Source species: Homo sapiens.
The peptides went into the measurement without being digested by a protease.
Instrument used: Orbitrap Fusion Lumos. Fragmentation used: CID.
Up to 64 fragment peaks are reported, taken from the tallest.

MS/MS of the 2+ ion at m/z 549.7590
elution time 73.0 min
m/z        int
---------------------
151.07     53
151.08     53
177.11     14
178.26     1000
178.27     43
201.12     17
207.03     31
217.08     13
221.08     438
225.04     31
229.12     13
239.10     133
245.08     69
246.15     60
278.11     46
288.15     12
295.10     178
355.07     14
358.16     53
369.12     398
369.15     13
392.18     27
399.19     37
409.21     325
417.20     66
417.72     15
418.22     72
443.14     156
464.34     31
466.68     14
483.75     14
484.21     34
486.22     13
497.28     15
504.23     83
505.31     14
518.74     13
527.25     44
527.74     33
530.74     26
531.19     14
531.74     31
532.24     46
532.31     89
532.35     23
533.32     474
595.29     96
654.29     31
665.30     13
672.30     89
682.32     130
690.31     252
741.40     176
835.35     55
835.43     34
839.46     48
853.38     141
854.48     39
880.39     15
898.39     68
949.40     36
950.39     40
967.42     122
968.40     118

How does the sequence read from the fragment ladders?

The 2+ precursor ion, m/z 549.7590, has neutral mass 1097.503 Da.

Here is the y series, read from the C-terminus and starting from water plus a proton (19.018):
y2 246.15: +227.13 = a gap that may be A + R, or L/I + N, or Q + V (this step gives no order)
y3 409.21: +163.06 = Y
y4 595.29: +186.08 = W
y5 682.32: +87.03 = S
y7 898.39: +216.07 = a gap that may be D + T, or E + S (this step gives no order)
Gap between the last y ion and the whole peptide (MH+): 200.12 = a gap that may be L/I + S, or T + V (this step gives no order)

From a start of one proton (1.007), the b ions read from the N-terminal end:
b2 201.12: +200.11 = a gap that may be L/I + S, or T + V (this step gives no order)
b3 288.15: +87.03 = S
b4 417.20: +129.05 = E
b5 504.23: +87.03 = S
b6 690.31: +186.08 = W
b7 853.38: +163.07 = Y
b8 967.42: +114.04 = N
Delta (MH+ - H2O - last b): 113.08 = L/I

The steps fix {200.11}SESWYNL, where a mass stands for residues that they leave open. Each L may be isoleucine.

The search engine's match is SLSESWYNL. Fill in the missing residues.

- SL: calculated 200.116, observed 200.11
Calculated mass 1097.503 Da; observed 1097.503 Da.

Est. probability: 0.99
Labelled peaks: 201.12 = b2; 229.12 = y2-NH3; 246.15 = y2; 288.15 = b3; 392.18 = y3-NH3; 399.19 = b4-H2O; 409.21 = y3; 417.20 = b4; 486.22 = b5-H2O; 504.23 = b5; 595.29 = y4; 665.30 = y5-NH3; 672.30 = b6-H2O; 682.32 = y5; 690.31 = b6; 853.38 = b7; 880.39 = y7-H2O; 898.39 = y7; 949.40 = b8-H2O; 950.39 = b8-NH3; 967.42 = b8